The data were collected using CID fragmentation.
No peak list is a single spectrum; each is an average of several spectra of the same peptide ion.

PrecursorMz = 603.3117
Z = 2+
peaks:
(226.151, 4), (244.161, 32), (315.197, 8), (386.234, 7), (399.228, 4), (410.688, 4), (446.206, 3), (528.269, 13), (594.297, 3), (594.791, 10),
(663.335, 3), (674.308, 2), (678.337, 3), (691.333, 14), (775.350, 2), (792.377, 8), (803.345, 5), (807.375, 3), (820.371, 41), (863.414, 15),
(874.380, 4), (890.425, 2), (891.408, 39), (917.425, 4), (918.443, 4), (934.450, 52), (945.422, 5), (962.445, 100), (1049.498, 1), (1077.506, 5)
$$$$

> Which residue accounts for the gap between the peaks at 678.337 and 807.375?
Gap: 129.038 | Match: glutamate (E) | Residue mass: 129.043

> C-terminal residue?
Lysine, symbol K.

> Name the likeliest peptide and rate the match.
RLEEYEAAPK
Probability correct: 99%

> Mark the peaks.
[(244.161, "y2+ +PK"), (315.197, "y3+ +A"), (386.234, "y4+ +A"), (678.337, "y6+ +YE"), (807.375, "y7+ +E"), (1049.498, "y9+ +LE"), (399.228, "b3+ +RLE"), (528.269, "b4+ +E"), (691.333, "b5+ +Y"), (820.371, "b6+ +E"), (410.688, "b6++"), (891.408, "b7+ +A"), (446.206, "b7++"), (962.445, "b8+ +A"), (226.151, "y2-H2O+"), (674.308, "b5-NH3+"), (803.345, "b6-NH3+"), (874.380, "b7-NH3+"), (945.422, "b8-NH3+"), (663.335, "a5+"), (792.377, "a6+"), (863.414, "a7+"), (934.450, "a8+"), (594.297, "parent-H2O++"), (594.791, "parent-NH3++")]

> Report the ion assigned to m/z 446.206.
At m/z 446.206 the ion is b7++, which denotes the first 7 residues (RLEEYEA), charge 2+.

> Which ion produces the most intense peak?
The ion b8+ accounts for m/z 962.445: the first 8 residues (RLEEYEAA), charge 1+.

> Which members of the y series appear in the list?
y2, y3, y4, y6, y7 and y9.

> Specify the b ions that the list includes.
b3, b4, b5, b6, b7 and b8.